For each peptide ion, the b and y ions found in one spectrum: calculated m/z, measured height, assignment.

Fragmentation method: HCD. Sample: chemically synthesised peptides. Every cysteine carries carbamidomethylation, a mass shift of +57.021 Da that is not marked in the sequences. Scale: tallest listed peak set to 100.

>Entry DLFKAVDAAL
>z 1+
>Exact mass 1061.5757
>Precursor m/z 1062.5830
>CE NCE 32
mz;Abundance %;ion
229.118;48;b2
376.187;42;b3
504.282;21;b4
575.319;100;b5
674.387;63;b6
687.404;18;y7
789.414;33;b7
834.472;12;y8
860.451;26;b8
931.488;34;b9
//

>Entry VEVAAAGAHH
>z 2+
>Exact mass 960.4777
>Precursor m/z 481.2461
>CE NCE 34
mz;Abundance %;ion
156.077;13;y1
229.118;100;b2
282.138;5;y6^2+
293.136;11;y2
317.656;4;y7^2+
328.187;14;b3
399.224;4;b4
421.194;17;y4
492.231;22;y5
563.268;32;y6
634.306;53;y7
733.374;37;y8
862.417;7;y9
//

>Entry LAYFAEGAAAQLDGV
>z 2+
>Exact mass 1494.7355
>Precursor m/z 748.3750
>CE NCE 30
mz;Abundance %;ion
118.086;41;y1
175.108;100;y2
185.128;35;b2
290.135;48;y3
348.192;51;b3
495.260;29;b4
531.277;28;y5
566.297;16;b5
602.314;16;y6
695.340;16;b6
752.361;20;b7
801.410;10;y9
823.398;48;b8
894.436;71;b9
965.473;38;b10
1093.531;16;b11
//

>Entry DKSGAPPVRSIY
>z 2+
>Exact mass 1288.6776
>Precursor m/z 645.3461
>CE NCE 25
mz;Abundance %;ion
182.081;6;y1
244.129;28;b2
331.161;10;b3
388.183;3;b4
416.240;5;y7^2+
454.751;1;b9^2+
459.220;57;b5
498.267;3;b10^2+
538.298;4;y4
554.809;46;b11^2+
556.273;3;b6
587.833;20;y11^2+
734.420;7;y6
752.394;2;b8
831.472;100;y7
902.509;5;y8
908.495;1;b9
959.531;15;y9
1046.563;32;y10
//

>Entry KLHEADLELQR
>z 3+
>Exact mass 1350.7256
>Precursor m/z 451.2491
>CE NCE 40
mz;Abundance %;ion
175.119;70;y1
190.126;1;b3^2+
208.634;2;y3^2+
242.186;5;b2
254.648;6;b4^2+
290.166;4;b5^2+
303.178;47;y2
347.680;20;b6^2+
379.245;20;b3
404.222;2;b7^2+
416.262;100;y3
508.288;7;b4
545.304;69;y4
555.781;1;y9^2+
579.325;6;b5
658.388;20;y5
694.352;18;b6
773.415;9;y6
807.436;3;b7
844.452;5;y7
973.495;2;y8
//

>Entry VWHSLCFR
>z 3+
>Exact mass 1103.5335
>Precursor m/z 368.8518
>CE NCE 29
mz;Abundance %;ion
175.119;13;y1
322.187;12;y2
410.200;49;y6^2+
423.214;7;b3
482.218;29;y3
503.240;7;y7^2+
510.246;3;b4
595.302;20;y4
682.334;100;y5
819.393;14;y6
//

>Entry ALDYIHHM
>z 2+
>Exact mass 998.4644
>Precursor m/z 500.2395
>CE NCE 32
mz;Abundance %;ion
150.058;3;y1
185.128;40;b2
287.117;77;y2
300.155;30;b3
350.665;7;y5^2+
408.179;11;y6^2+
424.176;70;y3
464.721;15;y7^2+
537.260;27;y4
700.324;35;y5
815.350;100;y6
928.435;5;y7
//

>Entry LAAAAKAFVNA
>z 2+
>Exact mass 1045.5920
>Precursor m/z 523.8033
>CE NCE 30
mz;Abundance %;ion
185.128;100;b2
204.098;35;y2
256.166;36;b3
303.166;4;y3
327.203;10;b4
372.724;1;b8^2+
398.240;6;b5
450.235;2;y4
479.279;2;b10^2+
521.272;1;y5
526.335;3;b6
597.372;8;b7
649.367;11;y6
720.404;24;y7
744.440;17;b8
791.441;24;y8
843.509;19;b9
862.478;59;y9
933.515;19;y10
//

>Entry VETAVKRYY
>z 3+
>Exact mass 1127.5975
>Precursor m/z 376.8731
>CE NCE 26
mz;Abundance %;ion
182.081;1;y1
229.118;8;b2
315.174;1;y4^2+
345.145;1;y2
364.708;9;y5^2+
400.227;16;y6^2+
450.751;69;y7^2+
501.246;7;y3
515.272;100;y8^2+
629.341;22;y4
728.409;15;y5
799.446;12;y6
//

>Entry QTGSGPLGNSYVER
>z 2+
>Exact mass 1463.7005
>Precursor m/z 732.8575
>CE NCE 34
mz;Abundance %;ion
175.119;30;y1
230.114;12;b2
287.135;6;b3
304.162;13;y2
403.230;9;y3
517.767;12;y9^2+
546.278;4;y10^2+
566.293;11;y4
653.325;20;y5
767.368;20;y6
824.390;100;y7
937.474;26;y8
1034.526;49;y9
1091.548;38;y10
1178.580;18;y11
1235.601;54;y12
1336.649;8;y13
//

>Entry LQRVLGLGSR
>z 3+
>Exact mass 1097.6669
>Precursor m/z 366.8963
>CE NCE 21
mz;Abundance %;ion
175.119;2;y1
199.629;2;b3^2+
216.632;7;y4^2+
242.150;3;b2
245.143;1;y5^2+
249.163;10;b4^2+
262.151;3;y2
301.685;2;y6^2+
305.705;7;b5^2+
319.172;56;y3
334.216;4;b6^2+
390.758;1;b7^2+
398.251;5;b3
429.269;40;y8^2+
432.257;11;y4
489.278;69;y5
493.299;100;y9^2+
497.319;19;b4
602.362;8;y6
610.404;8;b5
667.425;30;b6
//

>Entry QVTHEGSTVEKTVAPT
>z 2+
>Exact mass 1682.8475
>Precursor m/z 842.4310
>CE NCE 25
mz;Abundance %;ion
217.118;100;y2
288.155;39;y3
466.241;4;b4
595.283;9;b5
616.366;4;y6
649.323;13;b12^2+
678.344;9;y13^2+
698.857;22;b13^2+
728.868;17;y14^2+
734.376;83;b14^2+
745.409;4;y7
782.902;9;b15^2+
939.453;9;b9
1068.496;17;b10
1089.579;9;y11
1196.591;4;b11
1396.707;13;b13
1467.744;35;b14
//